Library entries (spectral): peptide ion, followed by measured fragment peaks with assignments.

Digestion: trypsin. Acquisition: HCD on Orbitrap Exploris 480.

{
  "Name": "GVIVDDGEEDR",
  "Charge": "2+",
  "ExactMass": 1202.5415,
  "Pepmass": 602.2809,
  "mzs": [110.071,120.081,129.102,136.076,155.081,156.077,157.097,175.119,183.149,185.165,201.123,203.103,213.088,213.160,219.134,231.097,235.145,240.135,242.115,258.109,258.146,263.141,270.182,276.155,326.183,328.187,347.135,355.199,358.216,373.209,387.187,388.190,414.212,417.226,418.226,456.211,457.214,467.196,474.189,485.205,487.270,503.220,530.313,556.277,557.260,558.277,566.270,574.292,584.274,585.268,605.253,699.272,711.381,720.278,798.363,799.362,800.369,812.360,835.307,877.420,934.375,940.474,1012.453,1047.461],
  "intensities": [44,22,164,43,61,82,44,34,29,62,40,25,25,39,45,33,22,28,91,24,49,25,97,27,34,31,20,109,37,999,32,65,36,26,27,30,99,20,30,58,71,80,54,45,21,21,28,163,148,53,90,45,38,98,27,33,35,38,311,33,279,31,21,78],
  "label": ["","","a2+","","","","b2+","y1+","","","","","","","","","","","","","","","b3+","","","internal IVD","","","","","","","","","","","","","","","","","","","","","","","","","y5+","","","y6+","","","","","y7+","","y8+","","","y9+"]
}
Conf.: 99%